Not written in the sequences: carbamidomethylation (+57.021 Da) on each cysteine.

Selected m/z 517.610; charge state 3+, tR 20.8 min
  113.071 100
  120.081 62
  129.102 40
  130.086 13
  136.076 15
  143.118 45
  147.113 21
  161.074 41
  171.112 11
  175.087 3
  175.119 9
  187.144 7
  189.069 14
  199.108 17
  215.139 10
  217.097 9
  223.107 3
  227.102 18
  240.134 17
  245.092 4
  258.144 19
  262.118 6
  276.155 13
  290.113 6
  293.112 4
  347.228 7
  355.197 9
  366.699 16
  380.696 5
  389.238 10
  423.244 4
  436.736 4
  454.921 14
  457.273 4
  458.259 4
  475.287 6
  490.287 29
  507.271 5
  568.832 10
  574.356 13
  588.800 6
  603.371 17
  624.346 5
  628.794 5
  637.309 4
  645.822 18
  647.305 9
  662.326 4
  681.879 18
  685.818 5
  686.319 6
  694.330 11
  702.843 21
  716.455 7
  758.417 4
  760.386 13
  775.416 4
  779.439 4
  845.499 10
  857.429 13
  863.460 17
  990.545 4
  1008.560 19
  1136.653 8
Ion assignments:
- y1 +K, 147.113
- y2 +E, 276.155
- y3 +L, 389.238
- y4 +T, 490.287
- y5 +I, 603.371
- y6 +I, 716.455
- y7 +E, 845.499
- y8 +Y, 1008.560
- y9 +K, 1136.653
- y9^2, 568.832
- y11^2 +PE, 681.879
- y11^3, 454.921
- b2 +GM, 189.069
- y1-18, 129.102
- y1-17, 130.086
- y2-18, 258.144
- y8-18, 990.545
- y10-18^2, 624.346
- a2, 161.074
- int(PEK), 355.197
- int(PEKYE), 647.305
- int(PEKYEI), 760.386
- imm. Y, 136.076
Plausible peptides:
#1 GMPEKYEIITLEK, near certain
Modified residues: none
Elemental formula: C70H115N15O22S
Protein match: Acetylornithine aminotransferase (argD, A3DGK8)
Organism: Acetivibrio thermocellus
Order not fixed by the main ion series: G1-M2, P3-E4

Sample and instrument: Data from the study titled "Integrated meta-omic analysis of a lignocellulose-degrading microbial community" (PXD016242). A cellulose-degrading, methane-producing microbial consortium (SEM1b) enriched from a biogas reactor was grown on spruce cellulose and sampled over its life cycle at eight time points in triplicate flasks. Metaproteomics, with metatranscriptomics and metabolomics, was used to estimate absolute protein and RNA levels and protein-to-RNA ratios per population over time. Experimental condition: organism: SEM1b microbial consortium (Ruminiclostridium thermocellum, Coprothermobacter proteolyticus, Methanothermobacter thermautotrophicus and others); material: cells from culture; medium: spruce cellulose medium; time: 13 h. The proteins were cleaved with trypsin. Fragmentation by HCD; spectra measured on Q Exactive.